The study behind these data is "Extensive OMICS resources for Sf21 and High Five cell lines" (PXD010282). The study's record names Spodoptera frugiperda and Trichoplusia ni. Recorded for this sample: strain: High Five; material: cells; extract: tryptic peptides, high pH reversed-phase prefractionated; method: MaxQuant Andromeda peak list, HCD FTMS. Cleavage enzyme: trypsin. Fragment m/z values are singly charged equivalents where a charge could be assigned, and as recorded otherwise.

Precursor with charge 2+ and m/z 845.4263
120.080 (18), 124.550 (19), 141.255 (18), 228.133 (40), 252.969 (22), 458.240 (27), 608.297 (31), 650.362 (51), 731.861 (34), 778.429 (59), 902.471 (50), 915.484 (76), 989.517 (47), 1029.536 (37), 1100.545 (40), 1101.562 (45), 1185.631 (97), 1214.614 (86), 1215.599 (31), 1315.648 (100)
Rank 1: GGIFTNANHQFGAVTR
Estimated probability: 99%
PTMs: none
Formula: C74H112N24O22
Calculated monoisotopic mass: 1688.8383 Da
Bonds covered: 8 of 15
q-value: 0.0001
Order not shown by the fragments: G1-I3, F11-R16
Ion assignments: 650.36 (y6) | 778.43 (y7) | 915.48 (y8) | 458.24 (y8++) | 1029.54 (y9) | 1100.55 (y10) | 1214.61 (y11) | 1315.65 (y12) | 731.86 (y13++) | 228.13 (b3) | 120.08 (Imm-F)